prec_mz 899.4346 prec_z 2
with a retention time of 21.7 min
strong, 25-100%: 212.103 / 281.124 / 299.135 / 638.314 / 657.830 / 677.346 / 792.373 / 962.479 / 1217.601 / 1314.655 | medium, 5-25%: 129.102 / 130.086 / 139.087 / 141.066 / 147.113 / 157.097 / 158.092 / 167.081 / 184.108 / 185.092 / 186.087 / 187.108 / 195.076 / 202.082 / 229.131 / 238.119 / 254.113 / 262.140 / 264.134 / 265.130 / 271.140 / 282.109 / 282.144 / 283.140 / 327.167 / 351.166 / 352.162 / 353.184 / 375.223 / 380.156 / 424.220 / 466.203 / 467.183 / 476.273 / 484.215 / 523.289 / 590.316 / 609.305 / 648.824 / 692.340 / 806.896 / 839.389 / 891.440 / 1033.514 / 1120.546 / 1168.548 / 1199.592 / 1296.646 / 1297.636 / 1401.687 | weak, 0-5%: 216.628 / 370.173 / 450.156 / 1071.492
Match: NAPNSPPSAAVDSNTLDK [99%]
Chemical formula: C74H120N22O30
Monoisotopic mass: 1796.8541 Da
Measured neutral mass: 1796.855 Da
Interpreted peaks:
y1 147.113
y2 262.140
y3 375.223
y4 476.273
y5 590.316
y6 677.346
y7 792.373
y8 891.440
y9 962.479
y10 1033.514
y11 1120.546
y12 1217.601
y12++ 609.305
y13 1314.655
y13++ 657.830
y14 1401.687
y16++ 806.896
b2 186.087
b3 283.140
b5 484.215
y1-H2O 129.102
y1-NH3 130.086
y12-H2O 1199.592
y13-H2O 1296.646
y13-NH3 1297.636
y13-H2O++ 648.824
y14-H2O++ 692.340
b3-H2O 265.130
b4-NH3 380.156
b5-H2O 466.203
b5-NH3 467.183
a2 158.092
int. SP-CO 157.097
int. SP-H2O 167.081
int. PN-CO 184.108
int. SP 185.092
int. NS 202.082
int. PN 212.103
int. SPP-H2O 264.134
int. PNS-H2O 281.124
int. SPP 282.144
int. PNS 299.135
int. PSAA 327.167
int. PPSA 353.184
int. APNS 370.173
int. PPSAA 424.220
int. PPSAAV 523.289

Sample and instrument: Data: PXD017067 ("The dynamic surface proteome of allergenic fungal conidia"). Sample conditions: organism: Alternaria alternata; material: resting conidia. Protease: trypsin. The instrument in this experiment was Q Exactive.